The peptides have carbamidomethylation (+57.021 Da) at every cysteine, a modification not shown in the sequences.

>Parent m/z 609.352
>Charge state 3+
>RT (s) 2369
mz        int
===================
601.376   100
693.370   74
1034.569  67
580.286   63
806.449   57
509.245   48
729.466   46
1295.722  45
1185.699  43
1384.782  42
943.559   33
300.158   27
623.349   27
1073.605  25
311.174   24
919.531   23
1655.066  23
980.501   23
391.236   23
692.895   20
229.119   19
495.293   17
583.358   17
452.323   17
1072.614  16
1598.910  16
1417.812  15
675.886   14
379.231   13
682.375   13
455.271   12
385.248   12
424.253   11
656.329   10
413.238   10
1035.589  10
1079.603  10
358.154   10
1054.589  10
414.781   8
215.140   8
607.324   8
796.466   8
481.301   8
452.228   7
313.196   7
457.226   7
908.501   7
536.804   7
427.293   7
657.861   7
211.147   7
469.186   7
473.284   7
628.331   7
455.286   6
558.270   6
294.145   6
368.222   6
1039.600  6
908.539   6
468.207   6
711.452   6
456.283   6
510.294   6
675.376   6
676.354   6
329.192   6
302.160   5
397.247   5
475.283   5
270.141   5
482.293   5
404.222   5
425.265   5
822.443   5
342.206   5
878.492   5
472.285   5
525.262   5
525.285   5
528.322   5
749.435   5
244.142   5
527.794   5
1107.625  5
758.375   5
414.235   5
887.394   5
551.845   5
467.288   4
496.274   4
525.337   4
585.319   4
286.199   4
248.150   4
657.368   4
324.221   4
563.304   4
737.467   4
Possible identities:
  QVTIAQLEDVKPLLMK (0.99)
Molecular formula: C82H144N20O24S | Intensity explained: 41% | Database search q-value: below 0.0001 | Protein match: High-affinity zinc uptake system protein ZnuA (znuA, P39172) | Protein's organism: Escherichia coli | Observed mass: 1825.034 Da | Residues the ladder does not order: Q1-V2, D9-V10, P12-L13, L14-K16
Fragment assignments: 391.236 = y3, 601.376 = y5, 729.466 = y6, 943.559 = y8, 472.285 = y8^2, 1072.614 = y9, 536.804 = y9^2, 1185.699 = y10, 657.368 = y11^2, 1384.782 = y12, 692.895 = y12^2, 749.435 = y13^2, 1598.910 = y14, 1054.589 = y9-H2O, 527.794 = y9-H2O^2, 1295.722 = y11-H2O, 311.174 = b3-H2O, 424.253 = b4-H2O, 495.293 = b5-H2O, 496.274 = b5-NH3, 623.349 = b6-H2O, 980.501 = b9-H2O, 1417.812 = b13-H2O, 414.235 = internal-TIAQ, 452.323 = internal-KPLL, 455.271 = internal-PLLM, 457.226 = internal-LEDV

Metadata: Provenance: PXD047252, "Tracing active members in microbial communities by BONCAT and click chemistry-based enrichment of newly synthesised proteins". The study covers Saccharomyces cerevisiae and Escherichia coli str. K-12 substr. W3110. Sample details: extract: newly synthesised protein eluate (amino acid-blocked streptavidin beads). For digestion, trypsin was used. Instrument = Bruker Daltonics timsTOF series.